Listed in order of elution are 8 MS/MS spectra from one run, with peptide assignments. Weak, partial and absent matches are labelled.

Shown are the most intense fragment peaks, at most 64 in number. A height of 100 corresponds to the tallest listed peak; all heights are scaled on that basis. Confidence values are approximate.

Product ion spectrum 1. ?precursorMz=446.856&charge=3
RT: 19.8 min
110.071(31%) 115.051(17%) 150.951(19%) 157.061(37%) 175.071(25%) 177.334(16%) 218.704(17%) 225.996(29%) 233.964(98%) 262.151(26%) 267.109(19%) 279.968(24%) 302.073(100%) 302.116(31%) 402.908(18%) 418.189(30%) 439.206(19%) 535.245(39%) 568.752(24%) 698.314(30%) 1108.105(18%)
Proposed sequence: SDTAEHYGSESR
Assignment confidence: probable
Order taken from the database: S1-D2, T3-E5, G8-E10, S11-R12
Fragment assignments:
110.07 → imm. H
175.07 → a2
262.15 → y2
418.19 → y7^2+
535.25 → y5
568.75 → y10^2+
698.31 → y6

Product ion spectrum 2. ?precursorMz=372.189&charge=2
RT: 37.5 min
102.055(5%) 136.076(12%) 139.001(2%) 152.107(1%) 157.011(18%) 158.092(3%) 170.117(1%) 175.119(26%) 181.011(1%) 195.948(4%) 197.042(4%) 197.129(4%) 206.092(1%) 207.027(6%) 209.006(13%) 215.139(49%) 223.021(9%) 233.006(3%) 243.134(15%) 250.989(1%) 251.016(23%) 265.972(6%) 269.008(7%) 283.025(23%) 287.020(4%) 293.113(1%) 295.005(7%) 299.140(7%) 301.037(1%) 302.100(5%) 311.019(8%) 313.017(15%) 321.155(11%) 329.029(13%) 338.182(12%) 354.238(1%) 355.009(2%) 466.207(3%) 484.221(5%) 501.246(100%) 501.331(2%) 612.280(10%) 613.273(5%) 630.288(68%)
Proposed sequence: IEGPDGR
Assignment confidence: likely
Fragment assignments:
102.06 → imm. E
158.09 → y1-NH3
175.12 → y1
215.14 → a2
243.13 → b2
484.22 → y5-NH3
501.25 → y5
612.28 → y6-H2O
630.29 → y6

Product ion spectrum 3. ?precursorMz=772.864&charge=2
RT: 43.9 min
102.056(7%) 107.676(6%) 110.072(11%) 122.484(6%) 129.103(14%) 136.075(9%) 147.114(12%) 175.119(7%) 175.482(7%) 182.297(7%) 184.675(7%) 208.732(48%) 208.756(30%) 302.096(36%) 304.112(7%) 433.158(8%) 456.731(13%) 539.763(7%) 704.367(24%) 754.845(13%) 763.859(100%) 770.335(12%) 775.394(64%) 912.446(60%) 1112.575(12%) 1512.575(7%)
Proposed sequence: ESSESLHAAEEISR
Assignment confidence: probable
Order taken from the database: E1-S3, S5-L6, A9-S13
Fragment assignments:
102.06 → a1
110.07 → imm. H
175.12 → y1
304.11 → b3
433.16 → b4
456.73 → y8^2+
704.37 → y6
763.86 → parent-H2O^2+
770.34 → b7
775.39 → y7
912.45 → y8
1112.58 → y10

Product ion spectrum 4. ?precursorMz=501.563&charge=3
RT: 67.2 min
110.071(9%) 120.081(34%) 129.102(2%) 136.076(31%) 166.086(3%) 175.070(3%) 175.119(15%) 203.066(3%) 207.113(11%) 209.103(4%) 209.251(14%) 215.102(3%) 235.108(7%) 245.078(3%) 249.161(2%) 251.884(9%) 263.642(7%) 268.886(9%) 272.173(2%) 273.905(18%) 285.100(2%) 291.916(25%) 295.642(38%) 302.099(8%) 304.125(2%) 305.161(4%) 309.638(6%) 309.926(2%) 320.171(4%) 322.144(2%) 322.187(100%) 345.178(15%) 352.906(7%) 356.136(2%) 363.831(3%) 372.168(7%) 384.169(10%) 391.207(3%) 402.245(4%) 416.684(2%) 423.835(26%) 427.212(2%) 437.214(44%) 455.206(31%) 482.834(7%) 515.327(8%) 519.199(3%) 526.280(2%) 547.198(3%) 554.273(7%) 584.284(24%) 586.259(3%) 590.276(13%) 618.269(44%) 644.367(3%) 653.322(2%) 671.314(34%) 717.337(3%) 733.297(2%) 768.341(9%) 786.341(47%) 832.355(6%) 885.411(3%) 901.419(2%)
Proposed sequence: VM(ox)HAYVDSFDFR
Assignment confidence: confident
Order taken from the database: V1-H3
Fragment assignments:
110.07 → imm. H
120.08 → imm. F
136.08 → imm. Y
175.07 → int(DS-CO)
175.12 → y1
203.07 → int(DS)
207.11 → int(AY-CO)
209.10 → int(HA)
215.10 → int(VD)
235.11 → int(AY)
285.10 → int(M(ox)H)
305.16 → y2-NH3
309.64 → b5^2+
320.17 → b3-CH4SO
322.19 → y2
356.14 → int(M(ox)HA)
372.17 → int(HAY)
384.17 → b3
391.21 → b4-CH4SO
416.68 → b7^2+
427.21 → a4
437.21 → y3
455.21 → b4
519.20 → int(M(ox)HAY)
554.27 → b5-CH4SO
584.28 → y4
590.28 → a5
618.27 → b5
671.31 → y5
717.34 → b6
786.34 → y6
885.41 → y7

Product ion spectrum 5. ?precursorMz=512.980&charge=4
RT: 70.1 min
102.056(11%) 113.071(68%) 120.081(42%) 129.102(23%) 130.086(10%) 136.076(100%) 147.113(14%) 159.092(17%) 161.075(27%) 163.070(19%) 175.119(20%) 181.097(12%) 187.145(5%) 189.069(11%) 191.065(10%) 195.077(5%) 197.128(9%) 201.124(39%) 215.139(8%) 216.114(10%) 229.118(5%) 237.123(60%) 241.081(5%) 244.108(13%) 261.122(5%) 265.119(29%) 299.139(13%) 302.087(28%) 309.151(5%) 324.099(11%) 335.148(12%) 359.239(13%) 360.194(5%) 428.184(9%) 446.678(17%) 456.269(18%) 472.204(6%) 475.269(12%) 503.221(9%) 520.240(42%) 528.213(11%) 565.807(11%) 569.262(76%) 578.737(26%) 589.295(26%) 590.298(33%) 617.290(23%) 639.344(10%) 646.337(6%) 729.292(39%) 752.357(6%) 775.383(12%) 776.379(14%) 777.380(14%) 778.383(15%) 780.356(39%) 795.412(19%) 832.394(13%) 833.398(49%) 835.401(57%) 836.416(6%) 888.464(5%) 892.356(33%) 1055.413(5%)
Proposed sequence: KEDFPYITYYC(cam)PHC(cam)R
Assignment confidence: confident
Order taken from the database: K1-F4
Fragment assignments:
102.06 → imm. E
120.08 → imm. F
136.08 → imm. Y
175.12 → y1
309.15 → b5^2+
335.15 → y2
428.18 → int(TYY)
446.68 → y6^2+
472.20 → y3
520.24 → b4
528.21 → y7^2+
569.26 → y4
578.74 → y8^2+
589.30 → a5
617.29 → b5
729.29 → y5
752.36 → a6
780.36 → b6
892.36 → y6
1055.41 → y7

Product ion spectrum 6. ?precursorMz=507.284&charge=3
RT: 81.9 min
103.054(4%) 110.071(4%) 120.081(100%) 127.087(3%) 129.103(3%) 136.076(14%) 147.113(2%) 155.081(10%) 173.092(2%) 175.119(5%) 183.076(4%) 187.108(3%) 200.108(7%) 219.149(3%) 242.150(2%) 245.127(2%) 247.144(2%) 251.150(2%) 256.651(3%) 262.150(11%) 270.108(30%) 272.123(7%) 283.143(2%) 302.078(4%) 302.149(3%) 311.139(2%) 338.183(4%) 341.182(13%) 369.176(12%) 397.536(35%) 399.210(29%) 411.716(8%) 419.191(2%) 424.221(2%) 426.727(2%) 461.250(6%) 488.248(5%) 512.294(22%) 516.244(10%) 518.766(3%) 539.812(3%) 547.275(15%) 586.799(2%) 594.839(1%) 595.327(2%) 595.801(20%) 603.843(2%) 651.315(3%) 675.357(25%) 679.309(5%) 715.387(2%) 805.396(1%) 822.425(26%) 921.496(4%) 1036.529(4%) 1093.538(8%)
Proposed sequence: EALQLIHHFLGNK
Assignment confidence: probable
Order taken from the database: E1-L3, H8-N12
Fragment assignments:
110.07 → imm. H
120.08 → imm. F
129.10 → y1-H2O
147.11 → y1
173.09 → a2
183.08 → b2-H2O
424.22 → b4-H2O
426.73 → y7^2+
539.81 → y9^2+
595.33 → y10-NH3^2+
603.84 → y10^2+
715.39 → y6

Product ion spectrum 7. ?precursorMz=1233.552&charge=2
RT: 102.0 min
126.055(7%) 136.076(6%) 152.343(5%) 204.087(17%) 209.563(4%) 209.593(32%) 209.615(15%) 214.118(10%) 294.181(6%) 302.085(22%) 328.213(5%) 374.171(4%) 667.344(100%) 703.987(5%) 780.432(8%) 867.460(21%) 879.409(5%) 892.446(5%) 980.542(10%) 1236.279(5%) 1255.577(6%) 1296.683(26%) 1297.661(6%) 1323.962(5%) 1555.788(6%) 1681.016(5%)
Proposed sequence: VNYSDGC(cam)DC(cam)VSTQLSLPFEFK
Assignment confidence: probable
Order taken from the database: V1-N2, Y3-D8, C9-V10, S11-Q13, P17-E19, F20-K21
Fragment assignments:
136.08 → imm. Y
214.12 → b2
294.18 → y2
374.17 → int(PFE)
667.34 → y5
780.43 → y6
867.46 → y7
980.54 → y8
1296.68 → y11
1555.79 → y13

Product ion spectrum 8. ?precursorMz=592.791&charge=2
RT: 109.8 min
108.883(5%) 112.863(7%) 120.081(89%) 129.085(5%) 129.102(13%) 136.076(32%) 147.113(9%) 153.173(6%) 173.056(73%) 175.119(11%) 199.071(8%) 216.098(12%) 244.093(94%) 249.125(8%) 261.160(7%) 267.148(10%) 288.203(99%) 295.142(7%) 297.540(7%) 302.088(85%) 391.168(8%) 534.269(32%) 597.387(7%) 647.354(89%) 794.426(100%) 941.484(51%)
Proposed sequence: DGAFFLMDLR
Assignment confidence: confident
Order taken from the database: D1-G2, M7-D8
Fragment assignments:
120.08 → imm. F
173.06 → b2
175.12 → y1
216.10 → a3
244.09 → b3
261.16 → int(FL)
267.15 → int(FF-CO)
288.20 → y2
295.14 → int(FF)
391.17 → b4
534.27 → y4
647.35 → y5
794.43 → y6
941.48 → y7

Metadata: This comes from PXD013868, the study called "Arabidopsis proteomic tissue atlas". Sample species: Arabidopsis thaliana. Cleaved with trypsin. Spectra were acquired by HCD fragmentation; the instrument was Q Exactive HF.